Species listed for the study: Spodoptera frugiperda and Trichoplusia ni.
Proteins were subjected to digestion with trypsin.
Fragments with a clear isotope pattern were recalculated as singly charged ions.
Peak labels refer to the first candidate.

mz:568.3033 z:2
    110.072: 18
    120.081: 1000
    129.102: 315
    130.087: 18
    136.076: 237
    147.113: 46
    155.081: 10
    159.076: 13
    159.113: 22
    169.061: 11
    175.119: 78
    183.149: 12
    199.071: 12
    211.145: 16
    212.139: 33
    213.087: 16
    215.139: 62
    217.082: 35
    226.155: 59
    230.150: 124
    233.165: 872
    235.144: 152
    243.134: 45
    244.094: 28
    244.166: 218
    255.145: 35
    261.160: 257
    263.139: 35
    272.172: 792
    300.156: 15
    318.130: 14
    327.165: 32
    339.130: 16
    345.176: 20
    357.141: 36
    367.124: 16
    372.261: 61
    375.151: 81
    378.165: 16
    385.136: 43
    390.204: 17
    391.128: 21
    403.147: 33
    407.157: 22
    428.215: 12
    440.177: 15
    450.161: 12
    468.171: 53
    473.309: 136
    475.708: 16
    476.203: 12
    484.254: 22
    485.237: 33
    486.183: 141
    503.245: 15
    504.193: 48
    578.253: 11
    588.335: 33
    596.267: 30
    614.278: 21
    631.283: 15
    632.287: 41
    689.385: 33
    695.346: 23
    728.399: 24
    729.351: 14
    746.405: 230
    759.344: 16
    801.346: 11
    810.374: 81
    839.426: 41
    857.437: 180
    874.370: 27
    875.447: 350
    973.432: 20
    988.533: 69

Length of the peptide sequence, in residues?
A total of 10 residues.

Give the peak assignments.
147.113 y1; 244.166 y2; 372.261 y3; 473.309 y4; 588.335 y5; 689.385 y6; 746.405 y7; 875.447 y8; 988.533 y9; 261.160 b2; 390.204 b3; 129.102 y1-H2O; 130.087 y1-NH3; 226.155 y2-H2O; 728.399 y7-H2O; 857.437 y8-H2O; 233.165 a2; 159.076 int(GT); 199.071 int(TD-H2O); 212.139 int(TK-H2O); 215.139 int(LE-CO); 217.082 int(TD); 230.150 int(TK); 243.134 int(LE); 300.156 int(LEG); 318.130 int(TDT); 327.165 int(DTK-H2O); 345.176 int(DTK); 375.151 int(GTDT); 403.147 int(EGTD); 120.081 imm(F)

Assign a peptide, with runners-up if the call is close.
FLEGTDTKPK (confident, 99%)

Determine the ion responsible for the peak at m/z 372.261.
The ion at m/z 372.261 is y3, corresponding to the last 3 residues (KPK), charge 1+.